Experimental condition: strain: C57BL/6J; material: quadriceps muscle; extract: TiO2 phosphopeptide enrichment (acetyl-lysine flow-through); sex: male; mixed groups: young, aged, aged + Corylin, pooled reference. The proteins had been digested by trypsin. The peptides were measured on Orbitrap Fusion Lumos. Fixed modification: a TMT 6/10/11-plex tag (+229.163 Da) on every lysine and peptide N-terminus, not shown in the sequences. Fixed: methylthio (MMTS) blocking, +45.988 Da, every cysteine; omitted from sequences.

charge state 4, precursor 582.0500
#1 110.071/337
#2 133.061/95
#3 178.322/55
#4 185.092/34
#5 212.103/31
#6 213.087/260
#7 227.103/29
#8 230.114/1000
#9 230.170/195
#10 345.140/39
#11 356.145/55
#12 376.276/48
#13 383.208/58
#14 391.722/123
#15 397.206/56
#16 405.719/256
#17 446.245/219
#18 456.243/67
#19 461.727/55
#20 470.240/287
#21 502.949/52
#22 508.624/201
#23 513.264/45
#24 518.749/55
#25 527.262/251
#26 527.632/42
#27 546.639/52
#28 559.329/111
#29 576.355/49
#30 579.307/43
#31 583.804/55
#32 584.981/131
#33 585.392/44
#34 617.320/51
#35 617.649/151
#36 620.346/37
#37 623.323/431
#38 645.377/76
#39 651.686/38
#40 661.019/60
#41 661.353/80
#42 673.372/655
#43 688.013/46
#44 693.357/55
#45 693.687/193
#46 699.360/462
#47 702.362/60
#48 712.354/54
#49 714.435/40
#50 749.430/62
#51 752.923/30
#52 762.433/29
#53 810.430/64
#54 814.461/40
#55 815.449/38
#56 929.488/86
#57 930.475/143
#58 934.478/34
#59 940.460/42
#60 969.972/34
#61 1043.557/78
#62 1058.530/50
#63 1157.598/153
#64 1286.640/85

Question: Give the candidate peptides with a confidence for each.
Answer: {"TDLNHENLKGGDDLDPN": "confident, 99%"}

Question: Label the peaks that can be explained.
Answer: 133.06 [y(1) +N]; 230.11 [y(2) +P]; 345.14 [y(3) +D]; 446.25 [b(2) +TD]; 559.33 [b(3) +L]; 673.37 [b(4) +N]; 810.43 [b(5) +H]; 405.72 [b(5)++]; 470.24 [b(6)++ +E]; 527.26 [b(7)++ +N]; 583.80 [b(8)++ +L]; 762.43 [b(9)++ +K]; 508.62 [b(9)+++]; 527.63 [b(10)+++ +G]; 546.64 [b(11)+++ +G]; 584.98 [b(12)+++ +D]; 934.48 [b(13)++ +D]; 623.32 [b(13)+++]; 661.02 [b(14)+++ +L]; 699.36 [b(15)+++ +D]; 212.10 [y(2)-H2O]; 213.09 [y(2)-NH3]; 397.21 [b(5)-NH3++]; 461.73 [b(6)-NH3++]; 518.75 [b(7)-NH3++]; 645.38 [a(4)]; 585.39 [int(NLK)]; 714.44 [int(ENLK)]; 110.07 [immonium H]; 230.17 [tag ion]; 661.35 [b(14)+++ iso1]

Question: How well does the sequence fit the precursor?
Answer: m/z calculated: 582.0485. Resulting error: +2.5 ppm.

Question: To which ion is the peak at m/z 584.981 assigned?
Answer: m/z 584.981 is labelled b(12)+++, which refers to the first 12 residues (TDLNHENLKGGD), charge 3+.

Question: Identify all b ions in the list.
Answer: b2, b3, b4, b5, b6, b7, b8, b9, b10, b11, b12, b13, b14 and b15.

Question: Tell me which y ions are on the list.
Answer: y1, y2 and y3.